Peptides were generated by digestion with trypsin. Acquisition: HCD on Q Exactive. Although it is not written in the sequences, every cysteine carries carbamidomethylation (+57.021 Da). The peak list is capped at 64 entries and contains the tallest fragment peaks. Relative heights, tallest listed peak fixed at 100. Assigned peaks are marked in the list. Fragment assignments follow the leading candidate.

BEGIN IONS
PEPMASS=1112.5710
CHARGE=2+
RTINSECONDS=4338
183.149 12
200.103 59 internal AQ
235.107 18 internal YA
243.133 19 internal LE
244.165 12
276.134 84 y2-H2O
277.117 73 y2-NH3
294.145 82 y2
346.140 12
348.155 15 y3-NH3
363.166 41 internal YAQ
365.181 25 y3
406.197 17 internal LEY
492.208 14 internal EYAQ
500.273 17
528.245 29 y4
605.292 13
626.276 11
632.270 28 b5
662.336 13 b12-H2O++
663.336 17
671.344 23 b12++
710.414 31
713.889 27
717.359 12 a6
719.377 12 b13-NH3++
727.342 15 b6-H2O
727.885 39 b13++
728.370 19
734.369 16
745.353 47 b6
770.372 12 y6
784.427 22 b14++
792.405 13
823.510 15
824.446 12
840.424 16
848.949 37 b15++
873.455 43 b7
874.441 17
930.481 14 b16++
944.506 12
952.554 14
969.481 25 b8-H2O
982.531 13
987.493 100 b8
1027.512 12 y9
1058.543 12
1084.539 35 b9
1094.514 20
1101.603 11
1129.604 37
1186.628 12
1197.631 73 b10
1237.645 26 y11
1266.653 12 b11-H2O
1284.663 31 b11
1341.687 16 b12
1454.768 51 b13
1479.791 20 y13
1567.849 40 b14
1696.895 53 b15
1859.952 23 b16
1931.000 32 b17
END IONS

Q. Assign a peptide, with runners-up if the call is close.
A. LTECQLKNPISGLLEYAQF
Confidence: 99%

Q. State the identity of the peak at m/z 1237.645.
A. It is y11 at m/z 1237.645: the last 11 residues (PISGLLEYAQF), charge 1+.

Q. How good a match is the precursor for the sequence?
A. Calc. m/z 1112.5696, error +1.3 ppm.

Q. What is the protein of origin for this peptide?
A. Double-stranded RNA-specific adenosine deaminase (ADAR, P55265), residues 496 to 514.